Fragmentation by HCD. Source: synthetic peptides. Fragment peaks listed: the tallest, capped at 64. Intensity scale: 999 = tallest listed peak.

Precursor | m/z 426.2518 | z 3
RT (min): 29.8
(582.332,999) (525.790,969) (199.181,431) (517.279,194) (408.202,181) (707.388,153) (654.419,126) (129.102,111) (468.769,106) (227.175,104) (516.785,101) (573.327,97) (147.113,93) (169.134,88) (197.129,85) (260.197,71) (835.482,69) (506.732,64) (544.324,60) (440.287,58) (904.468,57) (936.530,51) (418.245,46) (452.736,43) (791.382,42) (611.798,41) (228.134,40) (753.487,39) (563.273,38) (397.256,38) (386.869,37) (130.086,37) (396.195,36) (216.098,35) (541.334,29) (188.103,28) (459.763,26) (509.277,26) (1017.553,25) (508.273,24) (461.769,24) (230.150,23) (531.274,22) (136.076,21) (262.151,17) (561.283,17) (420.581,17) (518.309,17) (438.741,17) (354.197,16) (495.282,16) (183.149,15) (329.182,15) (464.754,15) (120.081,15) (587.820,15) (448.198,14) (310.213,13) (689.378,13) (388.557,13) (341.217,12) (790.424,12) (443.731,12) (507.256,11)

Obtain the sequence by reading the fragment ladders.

A precursor at m/z 426.2518 with charge 3+ means a neutral mass of 1275.734 Da.

y series, read from the C-terminus, beginning at water plus a proton (19.018):
y1 147.113: +128.095 = K
y2 260.197: +113.084 = L/I
y3 397.256: +137.059 = H
y4 544.324: +147.068 = F
y5 707.388: +163.064 = Y
y6 835.482: +128.094 = K
y7 936.530: +101.048 = T
End of the y ladder to MH+: 340.21 = a gap (residues unknown)

b series (read from the N-terminus; start 1.007, a proton):
b2 227.175: +226.168 = a gap consistent with L/I + L/I
b3 341.217: +114.042 = N
b ion 1017.553: +676.336 = a gap (residues unknown)
Remainder from the last b ion to MH+ minus water: 241.18 = tentatively K + L/I, order unknown

Reading, N- to C-terminus: <gap 226.168>NTKYFHLK (unresolved stretches are given as masses). Each L may be isoleucine.

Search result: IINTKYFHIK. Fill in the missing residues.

Gap 226.168 -> II (226.168)
Peptide mass: 1275.734 Da (calculated).

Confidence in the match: 99%
Explained peaks:
120.081 → immonium F
129.102 → y1-H2O
130.086 → y1-NH3
136.076 → immonium Y
147.113 → y1
188.103 → int(NT-CO)
199.181 → a2
216.098 → int(NT)
227.175 → b2
228.134 → int(IN)
230.150 → int(TK)
260.197 → y2
329.182 → int(INT)
341.217 → b3
354.197 → y5 2+
388.557 → y9 3+
397.256 → y3
418.245 → y6 2+
420.581 → parent-NH3 3+
448.198 → int(YFH)
459.763 → y7-H2O 2+
468.769 → y7 2+
507.256 → int(NTKY)
509.277 → b8 2+
516.785 → y8-H2O 2+
517.279 → y8-NH3 2+
525.790 → y8 2+
544.324 → y4
561.283 → int(YFHI)
573.327 → y9-H2O 2+
582.332 → y9 2+
707.388 → y5
835.482 → y6
936.530 → y7
1017.553 → b8